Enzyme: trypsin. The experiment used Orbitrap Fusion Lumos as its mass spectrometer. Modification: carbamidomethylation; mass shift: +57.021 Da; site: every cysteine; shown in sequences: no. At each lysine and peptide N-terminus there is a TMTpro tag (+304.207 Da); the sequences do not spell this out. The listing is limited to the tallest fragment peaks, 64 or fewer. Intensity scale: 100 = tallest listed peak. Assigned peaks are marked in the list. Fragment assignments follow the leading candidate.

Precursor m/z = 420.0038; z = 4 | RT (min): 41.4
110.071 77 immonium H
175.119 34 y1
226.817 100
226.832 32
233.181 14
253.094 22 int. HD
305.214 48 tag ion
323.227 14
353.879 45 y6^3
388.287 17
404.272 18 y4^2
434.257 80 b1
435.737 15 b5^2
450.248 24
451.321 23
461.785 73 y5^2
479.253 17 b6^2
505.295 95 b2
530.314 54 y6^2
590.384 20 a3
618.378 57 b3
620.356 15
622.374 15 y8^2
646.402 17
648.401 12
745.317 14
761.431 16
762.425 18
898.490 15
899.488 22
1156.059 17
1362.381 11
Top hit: EALHDSLKR, confident
PTMs: only the fixed ones
Chemical formula: C61[13C]14H127N17[15N]4O21
Calculated mass: 1675.9866 Da
Error: -0.3 ppm
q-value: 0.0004
Stretches of unproven order: L7-K8